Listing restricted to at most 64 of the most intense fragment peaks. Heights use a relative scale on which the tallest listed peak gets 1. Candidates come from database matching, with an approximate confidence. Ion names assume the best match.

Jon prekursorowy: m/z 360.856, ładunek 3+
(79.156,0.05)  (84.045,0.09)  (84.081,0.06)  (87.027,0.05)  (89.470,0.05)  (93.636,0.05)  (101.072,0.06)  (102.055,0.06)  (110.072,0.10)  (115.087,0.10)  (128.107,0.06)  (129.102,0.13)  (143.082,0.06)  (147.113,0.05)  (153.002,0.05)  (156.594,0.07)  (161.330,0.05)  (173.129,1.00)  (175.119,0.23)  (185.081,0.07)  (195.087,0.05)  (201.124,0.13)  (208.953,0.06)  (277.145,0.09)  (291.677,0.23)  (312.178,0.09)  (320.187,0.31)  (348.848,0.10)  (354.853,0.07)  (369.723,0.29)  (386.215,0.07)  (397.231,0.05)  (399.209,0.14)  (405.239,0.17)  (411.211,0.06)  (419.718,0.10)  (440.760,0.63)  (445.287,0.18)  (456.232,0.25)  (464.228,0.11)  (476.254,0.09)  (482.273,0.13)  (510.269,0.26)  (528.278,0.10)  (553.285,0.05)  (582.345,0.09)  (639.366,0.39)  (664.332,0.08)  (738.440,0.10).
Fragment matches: [(175.12, "y1 +R"), (312.18, "y2 +H"), (156.59, "y2++"), (399.21, "y3 +S"), (456.23, "y4 +G"), (553.29, "y5 +P"), (277.15, "y5++"), (419.72, "y7++ +RE"), (528.28, "b4"), (510.27, "b4-H2O"), (102.06, "a1"), (354.85, "prec-H2O+++"), (84.05, "imm E-H2O"), (110.07, "imm H")]
What it could be:
1) ELREPGSHR: 0.99
Mods: none; Monoisotopic mass: 1079.5472 Da; Matched intensity: 25%; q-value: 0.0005; Observed mass: 1079.546 Da; Order taken from the database: E1-L2, R3-E4

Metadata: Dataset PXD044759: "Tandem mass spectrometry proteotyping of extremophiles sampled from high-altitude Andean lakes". Sample details: organism: unclassified Chromatiaceae bacterium; strain: isolate SS13; material: cells. Digestion: trypsin. Source instrument: Q Exactive HF.